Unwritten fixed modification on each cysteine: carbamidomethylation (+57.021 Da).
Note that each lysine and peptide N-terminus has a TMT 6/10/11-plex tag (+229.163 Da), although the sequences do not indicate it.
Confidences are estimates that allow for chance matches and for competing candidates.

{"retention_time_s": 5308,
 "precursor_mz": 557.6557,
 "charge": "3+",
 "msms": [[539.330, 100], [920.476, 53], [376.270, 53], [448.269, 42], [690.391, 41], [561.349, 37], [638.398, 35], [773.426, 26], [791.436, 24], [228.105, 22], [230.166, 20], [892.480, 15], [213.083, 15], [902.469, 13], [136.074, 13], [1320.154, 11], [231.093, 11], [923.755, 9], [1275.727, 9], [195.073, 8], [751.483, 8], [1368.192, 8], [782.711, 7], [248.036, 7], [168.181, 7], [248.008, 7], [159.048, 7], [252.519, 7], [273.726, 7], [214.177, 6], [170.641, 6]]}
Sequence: FAIETELVYK, almost certain, 99%
Molecular formula: C74[13C]8H129N13[15N]2O21; Monoisotopic mass: 1669.9697 Da; Precursor error: -14.6 ppm; Cleavages seen: 8 of 9; Protein match: ATPase MORC2A (Morc2a, Q69ZX6); Location: 165-174; Precursor neutral mass: 1669.945 Da; Order taken from the database: F1-A2
Labelled peaks:
539.330 y2
920.476 b6
376.270 y1
448.269 b2
690.391 b4
561.349 b3
638.398 y3
773.426 b5-H2O
791.436 b5
230.166 whole tag
892.480 a6
213.083 int ET-H2O
902.469 b6-H2O
136.074 imm. Y
231.093 int ET
751.483 y4

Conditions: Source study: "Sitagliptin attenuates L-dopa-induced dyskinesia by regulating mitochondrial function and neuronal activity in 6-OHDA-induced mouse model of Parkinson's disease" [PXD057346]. organism=Mus musculus. Experimental condition: run type: fraction series; material: striatum; mixed conditions: vehicle + L-dopa and sitagliptin + L-dopa; fraction: fraction 07. Digestion protease: trypsin. Instrument: Orbitrap Exploris 240; fragmentation: HCD.